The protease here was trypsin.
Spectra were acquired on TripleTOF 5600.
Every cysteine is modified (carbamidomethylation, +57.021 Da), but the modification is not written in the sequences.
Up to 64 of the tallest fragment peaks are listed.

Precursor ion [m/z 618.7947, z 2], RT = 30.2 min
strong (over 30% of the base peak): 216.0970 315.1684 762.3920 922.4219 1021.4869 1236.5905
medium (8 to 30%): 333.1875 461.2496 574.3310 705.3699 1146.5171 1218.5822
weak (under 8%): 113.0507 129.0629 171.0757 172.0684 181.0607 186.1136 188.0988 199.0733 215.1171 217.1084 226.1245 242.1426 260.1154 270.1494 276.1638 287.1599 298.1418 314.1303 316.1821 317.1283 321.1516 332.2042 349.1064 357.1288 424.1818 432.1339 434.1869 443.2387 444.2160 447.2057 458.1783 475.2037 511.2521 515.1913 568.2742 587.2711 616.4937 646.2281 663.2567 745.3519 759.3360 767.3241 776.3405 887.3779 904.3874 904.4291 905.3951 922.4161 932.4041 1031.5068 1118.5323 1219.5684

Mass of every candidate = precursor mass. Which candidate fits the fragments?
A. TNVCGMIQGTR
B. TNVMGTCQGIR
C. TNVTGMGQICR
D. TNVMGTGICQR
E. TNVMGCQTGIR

TNVCGMIQGTR, choice A. Looking at matched b and y ions, we get 16 for A, 6 for B, 6 for C, 6 for D and 8 for E.

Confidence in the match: 99%
Assigned peaks: y(8) = 922.4219, y(7) = 762.3920, b(2) = 216.0970, y(9) = 1021.4869, b(3) = 315.1684, y(5) = 574.3310, y(4) = 461.2496, y(3) = 333.1875, y(6) = 705.3699, y(9)^2 = 511.2521, b(3)-NH3 = 298.1418, b(4) = 475.2037, y(8)-NH3 = 905.3951, b(6)-NH3 = 646.2281, b(4)-NH3 = 458.1783, b(5)-NH3 = 515.1913, y(2) = 276.1638, b(7) = 776.3405, y(4)-NH3 = 444.2160, b(2)-NH3 = 199.0733, b(6) = 663.2567, y(7)-NH3 = 745.3519, y(10)^2 = 568.2742, b(8) = 904.3874, y(4)-H2O = 443.2387, b(8)-NH3 = 887.3779, int VCG = 317.1283